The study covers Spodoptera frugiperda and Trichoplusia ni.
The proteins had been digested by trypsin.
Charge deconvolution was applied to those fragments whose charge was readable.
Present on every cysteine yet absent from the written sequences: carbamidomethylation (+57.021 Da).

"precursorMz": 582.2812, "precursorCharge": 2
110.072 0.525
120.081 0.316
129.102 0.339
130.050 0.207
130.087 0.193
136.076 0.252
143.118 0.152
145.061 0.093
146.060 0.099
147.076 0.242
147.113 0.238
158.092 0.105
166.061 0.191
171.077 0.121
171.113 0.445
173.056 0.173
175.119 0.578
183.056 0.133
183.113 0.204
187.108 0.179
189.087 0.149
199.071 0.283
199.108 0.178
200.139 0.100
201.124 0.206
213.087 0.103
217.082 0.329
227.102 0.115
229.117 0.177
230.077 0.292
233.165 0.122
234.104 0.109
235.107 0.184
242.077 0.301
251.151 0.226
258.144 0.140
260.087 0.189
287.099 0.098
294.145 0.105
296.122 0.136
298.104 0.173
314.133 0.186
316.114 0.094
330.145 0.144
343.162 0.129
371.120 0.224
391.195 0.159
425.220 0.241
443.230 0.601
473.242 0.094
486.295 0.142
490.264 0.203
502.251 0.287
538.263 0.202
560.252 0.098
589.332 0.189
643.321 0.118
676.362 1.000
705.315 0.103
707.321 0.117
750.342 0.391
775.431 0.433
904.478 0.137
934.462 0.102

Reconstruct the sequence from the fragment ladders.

Neutral mass 1162.548 Da (precursor m/z 582.2812, 2+).

Stepping through the y ions from the C-terminus, beginning from water plus a proton (19.018):
y1 175.119: +156.101 = R
y3 391.195: +216.076 = possibly D + T, or E + S (order not shown)
y4 490.264: +99.069 = V
y5 589.332: +99.068 = V
y6 676.362: +87.030 = S
y7 775.431: +99.069 = V
y8 904.478: +129.047 = E
Step from the final y ion to the whole peptide (MH+): 259.08 = residues left unassigned

Take a proton (1.007) as the start and read the b series from the N-terminus:
b2 173.056: +172.049 = possibly D + G (order not shown)
b3 260.087: +87.031 = S

These singly charged ions give only part of the sequence: [172.049 Da]SEVSVV[216.076 Da]R.

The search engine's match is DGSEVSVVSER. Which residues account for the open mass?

172.049 Da is DG, whose residues add up to 172.048.
216.076 Da is SE, whose residues add up to 216.075.
Whole peptide: calculated 1162.547 Da, measured 1162.548.

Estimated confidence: 0.99
Peak labels: 145.061 [a2] | 158.092 [y1-NH3] | 173.056 [b2] | 175.119 [y1] | 242.077 [b3-H2O] | 260.087 [b3] | 371.120 [b4-H2O] | 391.195 [y3] | 490.264 [y4] | 589.332 [y5] | 676.362 [y6] | 775.431 [y7] | 904.478 [y8]